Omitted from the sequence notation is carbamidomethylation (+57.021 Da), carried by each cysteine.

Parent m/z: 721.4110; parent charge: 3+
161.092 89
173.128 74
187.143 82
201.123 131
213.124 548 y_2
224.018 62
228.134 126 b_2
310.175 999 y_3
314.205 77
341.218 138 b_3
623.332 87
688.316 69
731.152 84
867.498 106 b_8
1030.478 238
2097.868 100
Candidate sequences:
#1 QVLLGDQIPK(+114.04)FTIATLPPP: highly likely, 90%
Chemical formula: C101H164N24O28
Calculated monoisotopic mass: 2161.2147 Da
Error: -1.6 ppm
Bond coverage: 5 of 18
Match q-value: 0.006
From protein: Proteasome subunit beta type-6 (Psmb6, Q60692)
Protein positions: 220-238
Protein's organism: Mus musculus
Measured neutral mass: 2161.211 Da

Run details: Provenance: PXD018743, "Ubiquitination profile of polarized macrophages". The sample was sourced from Mus musculus. Recorded for this sample: material: macrophages; treatment: interleukin-4; extract: K-ε-GG ubiquitin remnant peptide enrichment. Protease for the digest: trypsin. The peptide ions were fragmented by HCD; the mass spectrometer was Q Exactive.